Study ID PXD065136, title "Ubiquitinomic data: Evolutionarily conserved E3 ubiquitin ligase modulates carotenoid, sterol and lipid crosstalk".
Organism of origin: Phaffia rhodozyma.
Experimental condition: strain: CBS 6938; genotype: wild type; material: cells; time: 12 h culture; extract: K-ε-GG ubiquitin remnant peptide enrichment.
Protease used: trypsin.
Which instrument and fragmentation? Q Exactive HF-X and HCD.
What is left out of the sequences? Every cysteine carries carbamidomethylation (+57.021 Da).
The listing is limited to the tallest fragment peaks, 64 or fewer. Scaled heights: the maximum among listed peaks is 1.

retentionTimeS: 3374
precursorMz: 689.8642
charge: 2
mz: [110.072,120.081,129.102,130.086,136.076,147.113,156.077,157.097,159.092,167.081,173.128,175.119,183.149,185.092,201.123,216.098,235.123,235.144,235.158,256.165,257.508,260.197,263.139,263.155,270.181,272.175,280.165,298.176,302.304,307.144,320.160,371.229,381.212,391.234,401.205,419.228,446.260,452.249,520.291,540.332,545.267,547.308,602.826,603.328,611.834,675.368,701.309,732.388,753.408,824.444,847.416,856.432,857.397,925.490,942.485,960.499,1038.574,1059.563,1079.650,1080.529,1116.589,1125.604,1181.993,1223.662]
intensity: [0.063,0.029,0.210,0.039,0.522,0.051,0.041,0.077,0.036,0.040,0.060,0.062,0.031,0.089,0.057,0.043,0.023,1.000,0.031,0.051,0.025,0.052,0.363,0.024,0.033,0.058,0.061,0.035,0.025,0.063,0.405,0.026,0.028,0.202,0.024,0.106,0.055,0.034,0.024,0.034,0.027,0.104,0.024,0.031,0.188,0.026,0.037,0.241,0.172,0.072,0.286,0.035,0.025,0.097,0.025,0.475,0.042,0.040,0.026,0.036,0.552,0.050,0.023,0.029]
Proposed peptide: YVGVIDGQTGEIK 99%
Modifications: none | Chemical formula: C61H99N15O21 | Mass error: -0.1 ppm | Explained intensity: 71% | Backbone bonds with an ion: 10 of 12 | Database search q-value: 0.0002 | Protein match: Homoserine dehydrogenase (A0A0F7SU47) | Position in protein: 298-310 | Protein's organism: Phaffia rhodozyma | Neutral mass: 1377.714 Da
Assigned peaks:
- y1, 147.113
- y2, 260.197
- y4, 446.260
- y5, 547.308
- y6, 675.368
- y7, 732.388
- y8, 847.416
- y9, 960.499
- y10, 1059.563
- y11, 1116.589
- b2, 263.139
- b3, 320.160
- b4, 419.228
- y1-H2O, 129.102
- y1-NH3, 130.086
- y3-H2O, 371.229
- y9-H2O, 942.485
- a2, 235.144
- a4, 391.234
- internal VGV, 256.165
- internal GVI, 270.181
- internal TGEI, 401.205
- imm(Y), 136.076
Likely also present: GVPSLTAPHVICK [z=2] - b2 157.097, y2 307.144, y6 753.408, y7 824.444, y8 925.490, y9 1038.574, y10 1125.604